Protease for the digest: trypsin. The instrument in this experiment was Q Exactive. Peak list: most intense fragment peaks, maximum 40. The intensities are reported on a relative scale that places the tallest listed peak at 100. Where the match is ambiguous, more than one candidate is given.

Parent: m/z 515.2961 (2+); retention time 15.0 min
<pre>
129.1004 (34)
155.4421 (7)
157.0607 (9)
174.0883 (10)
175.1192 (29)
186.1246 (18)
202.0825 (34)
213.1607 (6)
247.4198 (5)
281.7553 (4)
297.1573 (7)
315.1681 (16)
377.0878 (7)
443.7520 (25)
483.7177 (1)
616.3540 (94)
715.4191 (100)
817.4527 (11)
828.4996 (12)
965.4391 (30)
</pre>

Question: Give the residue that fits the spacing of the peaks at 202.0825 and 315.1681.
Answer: Gap 113.0856: leucine or isoleucine (L/I), residue mass 113.0841.

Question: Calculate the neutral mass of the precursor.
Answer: The m/z less the proton mass (1.00728), all multiplied by 2, is 1028.578 Da.

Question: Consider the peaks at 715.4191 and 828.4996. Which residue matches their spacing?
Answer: They sit 113.0805 apart, and that matches leucine or isoleucine (L/I) (residue mass 113.0841).

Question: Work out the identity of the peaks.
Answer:
715.4191  y6
616.3540  y5
202.0825  b2
175.1192  y1
315.1681  b3
828.4996  y7
174.0883  a2
297.1573  b3-H2O
213.1607  int LV

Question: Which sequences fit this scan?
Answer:
* NSLVAQNKR, almost certain, 99%

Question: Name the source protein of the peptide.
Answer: WD40 repeat domain-containing protein (FUT82_12250, A0AAE6IVG8, Treponema phagedenis), residues 739 to 747; the same sequence is also encoded elsewhere (other genes: 1).

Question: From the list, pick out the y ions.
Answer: y1, y5, y6 and y7.

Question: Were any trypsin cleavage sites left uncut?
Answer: 1, namely after K8.

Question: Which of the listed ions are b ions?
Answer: b2 and b3.